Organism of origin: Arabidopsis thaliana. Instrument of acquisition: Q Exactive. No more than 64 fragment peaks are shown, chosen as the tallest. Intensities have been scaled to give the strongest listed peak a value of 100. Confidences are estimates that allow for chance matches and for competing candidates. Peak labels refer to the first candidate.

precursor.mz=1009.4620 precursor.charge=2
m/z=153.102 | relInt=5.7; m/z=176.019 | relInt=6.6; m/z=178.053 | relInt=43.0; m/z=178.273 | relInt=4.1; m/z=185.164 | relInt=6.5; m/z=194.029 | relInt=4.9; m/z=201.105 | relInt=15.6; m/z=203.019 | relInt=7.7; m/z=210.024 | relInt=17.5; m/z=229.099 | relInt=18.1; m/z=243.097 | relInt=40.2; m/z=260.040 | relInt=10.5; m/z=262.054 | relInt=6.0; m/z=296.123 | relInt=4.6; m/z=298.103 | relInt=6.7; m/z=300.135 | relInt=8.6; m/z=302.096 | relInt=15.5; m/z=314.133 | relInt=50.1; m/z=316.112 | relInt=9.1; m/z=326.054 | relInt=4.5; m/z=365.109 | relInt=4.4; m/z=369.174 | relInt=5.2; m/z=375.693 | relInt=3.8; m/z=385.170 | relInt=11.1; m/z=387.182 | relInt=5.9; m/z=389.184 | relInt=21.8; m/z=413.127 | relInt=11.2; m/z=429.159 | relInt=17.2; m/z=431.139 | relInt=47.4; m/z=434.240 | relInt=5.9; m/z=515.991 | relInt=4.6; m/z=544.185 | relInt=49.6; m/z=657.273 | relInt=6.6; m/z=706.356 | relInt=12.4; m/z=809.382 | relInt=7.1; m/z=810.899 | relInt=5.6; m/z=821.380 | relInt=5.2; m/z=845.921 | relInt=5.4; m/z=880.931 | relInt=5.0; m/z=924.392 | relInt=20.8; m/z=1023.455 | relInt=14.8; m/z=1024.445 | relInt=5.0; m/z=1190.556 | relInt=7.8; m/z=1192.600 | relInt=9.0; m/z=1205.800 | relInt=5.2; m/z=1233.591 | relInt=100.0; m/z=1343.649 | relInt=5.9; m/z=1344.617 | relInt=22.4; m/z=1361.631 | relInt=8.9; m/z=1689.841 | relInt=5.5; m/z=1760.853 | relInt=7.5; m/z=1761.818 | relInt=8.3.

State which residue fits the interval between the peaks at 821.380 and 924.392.
The residue matching the gap of 103.012 is cysteine (C), residue mass 103.009.

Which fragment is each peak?
434.240: y4 | 706.356: y7 | 821.380: y8 | 924.392: y9 | 1023.455: y10 | 1233.591: y12 | 1361.631: y13 | 243.097: b2 | 314.133: b3 | 429.159: b4 | 544.185: b5 | 657.273: b6 | 1343.649: y13-H2O | 1344.617: y13-NH3 | 296.123: b3-H2O | 298.103: internal EAD-H2O | 302.096: internal ADD | 316.112: internal EAD | 389.184: internal TGMV | 431.139: internal EADD | 1024.445: y10+i

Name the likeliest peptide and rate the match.
[Acetyl]-AEADDIQPIVCDNGTGMVK 0.99

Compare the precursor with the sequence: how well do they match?
The theoretical value, m/z 1009.4639, yields a relative error of -1.9 ppm.

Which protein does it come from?
Actin-2 (ACT2, Q96292), residues 2 to 20.